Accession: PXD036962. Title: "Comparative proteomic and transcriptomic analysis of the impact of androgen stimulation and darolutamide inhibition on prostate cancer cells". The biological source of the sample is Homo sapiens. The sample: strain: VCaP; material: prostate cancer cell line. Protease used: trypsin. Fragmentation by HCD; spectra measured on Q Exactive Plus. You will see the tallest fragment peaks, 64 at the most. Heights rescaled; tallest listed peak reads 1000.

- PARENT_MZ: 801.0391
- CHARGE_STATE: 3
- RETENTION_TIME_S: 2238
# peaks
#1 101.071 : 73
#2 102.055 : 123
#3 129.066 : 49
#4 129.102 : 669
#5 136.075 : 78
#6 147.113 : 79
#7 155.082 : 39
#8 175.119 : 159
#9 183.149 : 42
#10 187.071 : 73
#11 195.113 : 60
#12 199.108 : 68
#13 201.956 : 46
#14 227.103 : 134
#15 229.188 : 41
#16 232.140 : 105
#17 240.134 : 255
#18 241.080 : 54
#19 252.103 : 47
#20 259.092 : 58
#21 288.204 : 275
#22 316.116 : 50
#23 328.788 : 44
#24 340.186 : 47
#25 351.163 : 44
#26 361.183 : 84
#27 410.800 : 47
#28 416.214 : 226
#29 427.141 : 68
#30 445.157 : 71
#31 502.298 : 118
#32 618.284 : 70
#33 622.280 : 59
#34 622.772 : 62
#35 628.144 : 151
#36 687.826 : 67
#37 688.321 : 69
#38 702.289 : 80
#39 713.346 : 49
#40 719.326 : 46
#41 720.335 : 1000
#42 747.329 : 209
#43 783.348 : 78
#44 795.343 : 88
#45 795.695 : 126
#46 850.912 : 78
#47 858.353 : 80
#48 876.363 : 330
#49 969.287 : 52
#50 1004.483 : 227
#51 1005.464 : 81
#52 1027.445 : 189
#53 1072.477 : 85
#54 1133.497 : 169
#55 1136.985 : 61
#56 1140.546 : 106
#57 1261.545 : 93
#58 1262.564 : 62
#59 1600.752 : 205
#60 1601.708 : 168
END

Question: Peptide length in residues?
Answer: It contains 20 residues.

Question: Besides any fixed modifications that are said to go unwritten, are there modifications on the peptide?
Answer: The answer is no.

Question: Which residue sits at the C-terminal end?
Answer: Arginine, written R.

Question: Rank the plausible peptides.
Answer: KEGEEEVPEIQEKEEQEEGR
Chance of being right: 99%
Not ruled out: none in contention

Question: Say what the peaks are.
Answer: 101.071 Q immonium | 102.055 E immonium | 175.119 y1 | 232.140 y2 | 240.134 b2-H2O | 316.116 internal EGE | 340.186 internal PEI | 361.183 y3 | 445.157 internal EGEE | 618.284 y5 | 622.280 y10-H2O²⁺ | 622.772 y10-NH3²⁺ | 687.826 y11²⁺ | 702.289 b6 | 747.329 y6 | 783.348 b7-H2O | 858.353 y7-H2O | 876.363 y7 | 1004.483 y8 | 1027.445 b9 | 1072.477 y18²⁺ | 1133.497 y9 | 1136.985 y19²⁺ | 1140.546 b10 | 1261.545 y10 | 1600.752 y13

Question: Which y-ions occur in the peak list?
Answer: y1, y2, y3, y5, y6, y7, y8, y9, y10, y11, y13, y18 and y19.

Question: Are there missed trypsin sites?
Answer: After K1 and K13; 2 in total.